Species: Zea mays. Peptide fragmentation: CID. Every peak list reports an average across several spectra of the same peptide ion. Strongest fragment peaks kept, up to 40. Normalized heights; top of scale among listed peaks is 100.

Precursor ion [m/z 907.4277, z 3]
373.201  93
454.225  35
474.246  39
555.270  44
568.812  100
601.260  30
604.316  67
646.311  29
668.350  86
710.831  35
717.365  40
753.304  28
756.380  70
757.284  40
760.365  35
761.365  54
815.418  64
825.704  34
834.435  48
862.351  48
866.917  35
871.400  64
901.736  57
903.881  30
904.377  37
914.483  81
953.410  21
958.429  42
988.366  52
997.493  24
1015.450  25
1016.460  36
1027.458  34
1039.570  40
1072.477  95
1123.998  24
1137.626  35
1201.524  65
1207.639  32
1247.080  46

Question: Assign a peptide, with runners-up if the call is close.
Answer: LDPGATLFVNDYNVEGGSDPNATPEK
Assignment confidence: 0.99

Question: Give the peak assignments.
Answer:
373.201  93 [y3]
454.225  35 [b5]
474.246  39 [y4]
555.270  44 [b6]
568.812  100 [unassigned]
601.260  30 [y12 2+]
604.316  67 [unassigned]
646.311  29 [unassigned]
668.350  86 [b7]
710.831  35 [unassigned]
717.365  40 [unassigned]
753.304  28 [unassigned]
756.380  70 [y7]
757.284  40 [unassigned]
760.365  35 [unassigned]
761.365  54 [unassigned]
815.418  64 [b8]
825.704  34 [unassigned]
834.435  48 [unassigned]
862.351  48 [unassigned]
866.917  35 [unassigned]
871.400  64 [y8]
901.736  57 [p-NH3 3+]
903.881  30 [y17 2+]
904.377  37 [y17 2+ isotope]
914.483  81 [b9]
953.410  21 [y18 2+]
958.429  42 [y9]
988.366  52 [unassigned]
997.493  24 [unassigned]
1015.450  25 [y10]
1016.460  36 [unassigned]
1027.458  34 [unassigned]
1039.570  40 [unassigned]
1072.477  95 [y11]
1123.998  24 [unassigned]
1137.626  35 [unassigned]
1201.524  65 [y12]
1207.639  32 [unassigned]
1247.080  46 [unassigned]

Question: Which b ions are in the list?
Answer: b5, b6, b7, b8 and b9.